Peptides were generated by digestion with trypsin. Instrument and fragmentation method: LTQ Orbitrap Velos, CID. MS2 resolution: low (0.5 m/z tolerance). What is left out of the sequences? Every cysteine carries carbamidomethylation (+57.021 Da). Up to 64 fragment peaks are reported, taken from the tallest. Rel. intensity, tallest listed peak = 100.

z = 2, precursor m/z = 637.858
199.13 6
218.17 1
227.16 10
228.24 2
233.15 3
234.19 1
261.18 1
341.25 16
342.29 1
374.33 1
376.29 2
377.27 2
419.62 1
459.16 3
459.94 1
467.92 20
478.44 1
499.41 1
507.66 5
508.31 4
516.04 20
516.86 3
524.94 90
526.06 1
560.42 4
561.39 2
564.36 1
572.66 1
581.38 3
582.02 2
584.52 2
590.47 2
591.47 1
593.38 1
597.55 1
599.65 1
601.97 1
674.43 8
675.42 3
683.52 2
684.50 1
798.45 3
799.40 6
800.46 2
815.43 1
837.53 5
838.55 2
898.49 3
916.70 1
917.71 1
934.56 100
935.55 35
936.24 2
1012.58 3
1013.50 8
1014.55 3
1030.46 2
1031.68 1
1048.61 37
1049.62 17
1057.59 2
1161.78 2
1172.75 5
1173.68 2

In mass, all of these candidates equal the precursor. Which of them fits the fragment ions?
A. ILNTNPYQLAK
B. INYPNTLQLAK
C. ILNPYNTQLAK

C, ILNPYNTQLAK. The b and y ions that match come to 11 for A, 8 for B and 15 for C.

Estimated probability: 99%
Peak labels:
560.42	y5
674.43	y6 +N
837.53	y7 +Y
934.56	y8 +P
467.92	y8²⁺
1048.61	y9 +N
524.94	y9²⁺
581.38	y10²⁺ +L
227.16	b2 +IL
341.25	b3 +N
1057.59	b9
516.04	y9-H2O²⁺
798.45	b7-H2O
799.40	b7-NH3
199.13	a2
561.39	y5 isotope
675.42	y6 isotope
800.46	b7-NH3 isotope
838.55	y7 isotope
935.55	y8 isotope
1049.62	y9 isotope